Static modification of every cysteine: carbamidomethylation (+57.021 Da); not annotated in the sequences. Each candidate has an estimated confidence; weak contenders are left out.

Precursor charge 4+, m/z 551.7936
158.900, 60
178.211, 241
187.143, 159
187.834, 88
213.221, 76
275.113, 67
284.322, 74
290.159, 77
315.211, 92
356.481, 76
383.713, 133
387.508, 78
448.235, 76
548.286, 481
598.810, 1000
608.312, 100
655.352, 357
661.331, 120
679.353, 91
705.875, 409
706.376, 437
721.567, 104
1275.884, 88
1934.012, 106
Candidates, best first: {"AVHKGDSVTITGFGVFEQRR": "very likely, 90%"}
Chemical formula: C97H154N30O29
Error: -2.0 ppm
Explained intensity: 64%
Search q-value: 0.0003
Protein: DNA-binding protein HupB (hup, Q9ZHC5)
Matched peaks:
b3-18	290.159
b9^2	448.235
y9^2	548.286
y10^2	598.810
b6	608.312
y11^2	655.352
y12^2	705.875
y12^2 M+1	706.376

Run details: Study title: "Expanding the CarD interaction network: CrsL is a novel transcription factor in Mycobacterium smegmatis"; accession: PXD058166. Sample: Mycolicibacterium smegmatis. Recorded for this sample: material: cells; genotype: wild type (untagged); time: stationary phase (24 h); medium: Middlebrook 7H9 with 0.2% glycerol and 0.05% Tween 80; extract: anti-FLAG immunoprecipitation eluate. Peptides were generated by digestion with trypsin. Spectra from Orbitrap Fusion Lumos, fragmentation method HCD.